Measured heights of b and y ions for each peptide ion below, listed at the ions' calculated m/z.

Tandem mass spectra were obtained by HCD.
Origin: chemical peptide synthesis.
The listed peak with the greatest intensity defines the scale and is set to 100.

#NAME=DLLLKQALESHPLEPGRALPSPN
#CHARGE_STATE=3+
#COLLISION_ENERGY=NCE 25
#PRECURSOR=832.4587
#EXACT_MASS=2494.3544
mz	Intensity	Ion
342.20	67	b3
624.34	67	y12(2+)
624.85	100	b11(2+)
736.39	33	y14(2+)
794.44	100	b14(2+)
908.49	67	y9
957.00	33	y18(2+)
1021.04	67	y19(2+)
1247.67	33	y12

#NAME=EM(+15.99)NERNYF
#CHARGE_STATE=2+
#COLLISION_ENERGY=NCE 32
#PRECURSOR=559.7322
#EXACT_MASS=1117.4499
mz	Intensity	Ion
166.09	60	y1
277.09	12	b2
329.15	9	y2
599.29	19	y4
728.34	30	y5
790.31	23	b6
842.38	100	y6

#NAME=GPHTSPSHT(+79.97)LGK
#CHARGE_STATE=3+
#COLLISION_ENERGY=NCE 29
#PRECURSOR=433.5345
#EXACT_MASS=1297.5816
mz	Intensity	Ion
147.11	100	y1
155.08	68	b2
204.13	61	y2
289.14	27	b6(2+)
292.14	68	b3
317.22	43	y3
410.19	69	y7(2+)
480.22	70	b5
504.23	53	y9(2+)
635.29	28	y5
664.30	30	b7
819.38	39	y7

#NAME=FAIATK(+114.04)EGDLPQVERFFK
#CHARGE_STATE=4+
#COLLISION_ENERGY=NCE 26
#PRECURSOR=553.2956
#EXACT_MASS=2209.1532
mz	Intensity	Ion
147.11	3	y1
219.11	44	b2
332.20	10	b3
350.86	1	y8(3+)
373.71	1	b6(2+)
403.23	4	b4
504.28	2	b5
525.79	27	y8(2+)
569.63	11	y13(3+)
582.33	21	y9(2+)
603.32	35	y14(3+)
627.00	64	y15(3+)
639.67	1	b16(3+)
639.85	8	y10(2+)
664.69	100	y16(3+)
668.36	49	y11(2+)
688.37	27	y17(3+)
688.69	31	b17(3+)
726.39	3	y5
732.88	39	y12(2+)
746.42	1	b6
825.46	3	y6
853.95	8	y13(2+)
904.47	13	y14(2+)
939.99	12	y15(2+)
1050.57	3	y8

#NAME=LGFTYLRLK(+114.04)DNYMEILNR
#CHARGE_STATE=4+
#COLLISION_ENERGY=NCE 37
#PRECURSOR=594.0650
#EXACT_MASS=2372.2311
mz	Intensity	Ion
171.11	14	b2
175.12	22	y1
289.16	12	y2
318.18	3	b3
402.25	42	y3
419.23	2	b4
515.33	48	y4
582.29	2	b5
644.37	100	y5
652.34	2	y14(3+)
718.39	7	b11(2+)
775.41	43	y6
839.94	6	y12(2+)
851.48	5	b7
896.48	12	y13(2+)
938.48	8	y7
964.56	4	b8
978.01	15	y14(2+)
1028.54	21	y15(2+)
1052.52	6	y8
1167.55	4	y9

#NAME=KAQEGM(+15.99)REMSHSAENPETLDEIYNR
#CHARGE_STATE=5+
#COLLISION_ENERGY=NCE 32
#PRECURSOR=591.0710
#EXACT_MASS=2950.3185
mz	Intensity	Ion
110.07	16	imm. H
175.12	37	y1
200.14	2	b2
226.62	2	y3(2+)
283.16	4	y4(2+)
289.16	16	y2
452.23	82	y3
461.74	2	y7(2+)
463.54	2	b12(3+)
487.22	6	b13(3+)
530.23	18	b14(3+)
539.24	2	b9(2+)
565.31	41	y4
568.25	100	b15(3+)
600.60	10	b16(3+)
643.61	12	b17(3+)
651.29	12	b11(2+)
677.29	8	b18(3+)
694.35	33	y5
694.81	4	b12(2+)
730.32	8	b13(2+)
794.85	12	b14(2+)
809.38	45	y6
851.87	47	b15(2+)
922.46	8	y7
964.91	6	b17(2+)
1023.51	8	y8

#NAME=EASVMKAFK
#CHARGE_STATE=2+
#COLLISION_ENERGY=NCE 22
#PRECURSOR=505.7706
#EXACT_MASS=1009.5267
mz	Intensity	Ion
147.11	40	y1
201.09	47	b2
288.12	13	b3
294.18	18	y2
362.21	6	y6(2+)
365.22	25	y3
387.19	5	b4
405.73	82	y7(2+)
441.25	58	y8(2+)
493.31	30	y4
518.23	3	b5
624.35	77	y5
717.36	9	b7
723.42	29	y6
810.45	100	y7
864.43	22	b8
881.49	6	y8

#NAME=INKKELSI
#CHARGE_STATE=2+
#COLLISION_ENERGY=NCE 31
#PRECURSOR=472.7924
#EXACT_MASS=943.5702
mz	Intensity	Ion
132.10	38	y1
219.13	50	y2
228.13	18	b2
307.19	3	b5(2+)
356.23	5	b3
407.25	15	b7(2+)
416.25	100	y7(2+)
589.36	33	y5
613.37	36	b5
717.45	57	y6
726.45	21	b6
813.48	24	b7
831.49	64	y7

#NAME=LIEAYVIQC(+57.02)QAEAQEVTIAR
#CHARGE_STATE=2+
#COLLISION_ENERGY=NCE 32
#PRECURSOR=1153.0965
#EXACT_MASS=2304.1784
mz	Intensity	Ion
175.12	20	y1
227.18	40	b2
246.16	52	y2
356.22	46	b3
359.24	14	y3
427.26	60	b4
460.29	54	y4
559.36	22	y5
590.32	44	b5
688.40	38	y6
689.39	60	b6
816.46	20	y7
887.49	46	y8
1016.54	48	y9
1087.57	52	y10
1215.63	20	y11
1375.66	100	y12
1616.81	56	y14
1617.79	74	b14

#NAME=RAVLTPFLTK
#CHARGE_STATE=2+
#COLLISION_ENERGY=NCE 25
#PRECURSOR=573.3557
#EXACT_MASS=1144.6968
mz	Intensity	Ion
147.11	43	y1
228.15	1	b2
248.16	100	y2
319.70	16	b6(2+)
327.21	2	b3
361.24	23	y3
393.24	13	b7(2+)
440.30	4	b4
449.78	17	b8(2+)
500.30	29	b9(2+)
508.31	2	y4
541.35	32	b5
605.37	22	y5
706.41	4	y6
785.47	53	b7
819.50	1	y7
898.55	70	b8
918.57	2	y8
989.60	5	y9
999.60	37	b9

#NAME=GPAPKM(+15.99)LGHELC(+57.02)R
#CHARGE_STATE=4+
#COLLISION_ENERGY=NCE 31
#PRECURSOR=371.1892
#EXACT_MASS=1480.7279
mz	Intensity	Ion
155.08	47	b2
175.12	78	y1
226.12	10	b3
335.15	40	y2
357.67	45	y5(2+)
386.18	31	y6(2+)
387.20	5	y9(3+)
419.55	100	y10(3+)
442.72	30	y7(2+)
443.23	38	y11(3+)
448.23	59	y3
516.24	34	y8(2+)
577.28	84	y4
580.29	43	y9(2+)
628.82	17	y10(2+)
714.34	16	y5
771.36	34	y6
884.44	16	y7
1031.48	4	y8

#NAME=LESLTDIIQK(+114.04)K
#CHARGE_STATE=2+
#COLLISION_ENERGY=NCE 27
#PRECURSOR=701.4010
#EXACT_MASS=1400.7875
mz	Intensity	Ion
147.11	10	y1
243.13	61	b2
330.17	42	b3
389.25	22	y2
443.25	9	b4
480.28	10	y7(2+)
517.31	33	y3
536.82	5	y8(2+)
544.30	8	b5
580.34	52	y9(2+)
630.39	58	y4
644.86	21	y10(2+)
659.32	14	b6
743.48	29	y5
772.41	12	b7
858.50	58	y6
885.49	5	b8
959.55	100	y7
1013.55	5	b9
1072.64	20	y8
1159.67	77	y9
1255.69	5	b10
1288.71	5	y10

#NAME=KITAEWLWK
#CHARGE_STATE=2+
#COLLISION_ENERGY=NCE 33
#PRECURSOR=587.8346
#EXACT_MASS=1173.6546
mz	Intensity	Ion
147.11	21	y1
242.19	10	b2
333.19	46	y2
343.23	3	b3
414.27	1	b4
446.28	15	y3
543.31	4	b5
632.36	18	y4
729.39	9	b6
761.40	9	y5
832.44	17	y6
842.48	17	b7
933.48	100	y7
1028.56	5	b8
1046.57	29	y8

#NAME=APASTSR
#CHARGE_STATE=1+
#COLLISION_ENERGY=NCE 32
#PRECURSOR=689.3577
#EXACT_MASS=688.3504
mz	Intensity	Ion
169.10	42	b2
175.12	100	y1
240.13	25	b3
262.15	21	y2
327.17	30	b4
428.21	20	b5
521.27	20	y5